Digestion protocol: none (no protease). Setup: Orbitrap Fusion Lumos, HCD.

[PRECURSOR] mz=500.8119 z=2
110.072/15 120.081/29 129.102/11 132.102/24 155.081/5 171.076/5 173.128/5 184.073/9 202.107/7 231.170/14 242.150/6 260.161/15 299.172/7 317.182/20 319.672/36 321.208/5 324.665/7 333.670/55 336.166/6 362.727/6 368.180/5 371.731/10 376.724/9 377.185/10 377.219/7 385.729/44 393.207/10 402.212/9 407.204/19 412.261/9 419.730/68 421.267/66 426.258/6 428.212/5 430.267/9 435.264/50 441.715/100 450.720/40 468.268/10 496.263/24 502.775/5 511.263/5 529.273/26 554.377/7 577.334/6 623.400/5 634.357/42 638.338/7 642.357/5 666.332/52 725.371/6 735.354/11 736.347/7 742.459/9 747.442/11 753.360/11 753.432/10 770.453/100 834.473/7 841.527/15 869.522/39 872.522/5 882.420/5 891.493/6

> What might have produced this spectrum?
* KVRGISEVL - 0.90

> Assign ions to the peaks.
b7 at 770.453, b8++ at 435.264, b7++ at 385.729, b8 at 869.522, y1 at 132.102, a8 at 841.527, y2 at 231.170, b7-NH3 at 753.432, a7 at 742.459, b7-H2O++ at 376.724, b5 at 554.377, b7-NH3++ at 377.219, b8-H2O++ at 426.258, y8 at 872.522, b6++ at 321.208, b6-H2O at 623.400

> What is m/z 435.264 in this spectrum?
That peak, m/z 435.264, is b8++: the first 8 residues (KVRGISEV), charge 2+.

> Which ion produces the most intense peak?
The signal at m/z 770.453 is annotated b7: the first 7 residues (KVRGISE), charge 1+.